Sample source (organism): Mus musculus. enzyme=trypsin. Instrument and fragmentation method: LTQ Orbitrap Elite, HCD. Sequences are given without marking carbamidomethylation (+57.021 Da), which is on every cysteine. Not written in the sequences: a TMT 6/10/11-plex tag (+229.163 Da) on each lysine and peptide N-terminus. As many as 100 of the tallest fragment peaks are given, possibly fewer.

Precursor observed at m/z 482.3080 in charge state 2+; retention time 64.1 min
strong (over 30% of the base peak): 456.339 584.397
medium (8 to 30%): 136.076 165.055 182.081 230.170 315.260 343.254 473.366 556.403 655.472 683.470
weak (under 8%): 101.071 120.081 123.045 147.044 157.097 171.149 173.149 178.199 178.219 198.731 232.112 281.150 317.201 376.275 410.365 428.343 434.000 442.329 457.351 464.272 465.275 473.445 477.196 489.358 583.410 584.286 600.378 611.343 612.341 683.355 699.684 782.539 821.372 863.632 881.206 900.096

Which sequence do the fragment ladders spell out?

The precursor's neutral mass is 962.601 Da, given m/z 482.3080 and charge 2+.

The y-ion series, read from the C-terminus, with a start of 19.018 (water plus a proton):
y1 182.081: +163.063 = Y
y2 281.150: +99.069 = V
y4 465.275: +184.125 = a gap (could be A + L/I, in either order)
Interval from the last y ion to the full peptide (MH+): 498.33 = a gap (could be L/I + R, after taking off the terminal +229.16, in either order)

b ions, from the N-terminus, starting at a proton (1.007):
b1 343.254: +342.247 = L/I with the terminal +229.16
b2 442.329: +99.075 = V
b(n) 683.470: +241.141 = a gap (could be L/I + Q, in either order)
b(n) 782.539: +99.069 = V
MH+ minus water minus the last b ion: 163.06 = Y

The complement of y 465.275 lies 57.01 from b 442.329: G

Reading, N- to C-terminus: LVG(184.125 Da)VY (unresolved stretches are given as masses). Leu and Ile weigh the same, so both are written L.

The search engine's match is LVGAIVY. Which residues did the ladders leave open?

Gap 184.125 -> AI (184.121)
The whole peptide comes to 962.600 Da, against 962.601 measured.

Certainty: 0.95
Marked peaks: {"136.08": "imm Y", "182.08": "y1", "230.17": "cleaved tag", "281.15": "y2", "315.26": "a1", "343.25": "b1", "442.33": "b2", "465.28": "y4", "655.47": "a5", "683.47": "b5", "782.54": "b6"}